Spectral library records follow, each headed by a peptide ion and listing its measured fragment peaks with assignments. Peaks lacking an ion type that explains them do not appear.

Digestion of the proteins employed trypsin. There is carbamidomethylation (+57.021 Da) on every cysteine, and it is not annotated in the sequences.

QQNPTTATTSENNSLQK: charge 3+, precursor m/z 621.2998
129.102 <45> = y1-H2O
130.086 <35> = y1-NH3
147.113 <69> = y1
240.098 <37> = b2-NH3
257.124 <23> = b2
257.161 <10> = y2-H2O
258.145 <91> = y2-NH3
275.171 <22> = y2
353.159 <8> = b3-H2O
354.140 <33> = b3-NH3
371.164 <16> = b3
388.255 <10> = y3
475.286 <22> = y4
551.255 <9> = b5-H2O
552.246 <8> = b5-NH3
569.271 <8> = b5
589.330 <26> = y5
652.307 <35> = b6-H2O
670.318 <20> = b6
703.375 <66> = y6
723.339 <11> = b7-H2O
741.346 <21> = b7
815.383 <10> = y7-NH3
824.381 <9> = b8-H2O
832.414 <52> = y7
902.419 <9> = y8-NH3
919.450 <100> = y8
1020.494 <47> = y9
1121.533 <22> = y10
Confidence: confident, 99%

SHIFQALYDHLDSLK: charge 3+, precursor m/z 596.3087
129.102 <40> = y1-H2O
130.086 <19> = y1-NH3
136.076 <55> = immonium Y
147.113 <43> = y1
197.104 <10> = a2
225.098 <100> = b2
338.182 <15> = b3
347.172 <13> = internal FQA
613.302 <10> = b5
684.345 <11> = b6
712.391 <12> = y6
827.423 <14> = y7
Confidence: confident, 99%

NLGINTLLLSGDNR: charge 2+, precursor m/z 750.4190
86.096 <70> = immonium L/I
200.136 <29> = a2
211.110 <33> = b2-NH3
228.133 <76> = b2
272.133 <26> = y2-NH3
289.159 <100> = y2
329.185 <17> = internal INT
461.206 <13> = y4
548.246 <29> = y5
661.339 <30> = y6
774.414 <39> = y7
887.494 <26> = y8
988.559 <10> = y9
1085.566 <7> = y10-NH3
1102.582 <23> = y10
1197.682 <10> = y11-H2O
Confidence: confident, 99%

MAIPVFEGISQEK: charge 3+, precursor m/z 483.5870
101.071 <1> = immonium Q
102.055 <23> = immonium E
104.053 <6> = immonium M
120.081 <100> = immonium F
129.102 <8> = y1-H2O
130.086 <5> = y1-NH3
143.118 <10> = internal GI-CO
147.112 <6> = y1
169.133 <22> = internal PV-CO
171.112 <1> = internal GI
175.090 <3> = a2
187.070 <2> = internal EG
197.129 <14> = internal PV
203.084 <14> = b2
211.144 <2> = internal IP
216.098 <7> = internal SQ
249.124 <2> = internal FE-CO
258.144 <8> = y2-H2O
276.154 <7> = y2
277.117 <5> = internal FE
316.169 <6> = b3
344.194 <3> = internal PVF
345.140 <2> = internal SQE
385.226 <2> = a4
387.188 <5> = y3-NH3
413.220 <5> = b4
473.232 <2> = y4-H2O
474.221 <2> = y4-NH3
491.247 <26> = y4
512.287 <6> = b5
604.325 <5> = y5
661.350 <19> = y6
772.385 <3> = y7-H2O
790.391 <8> = y7
Confidence: confident, 99%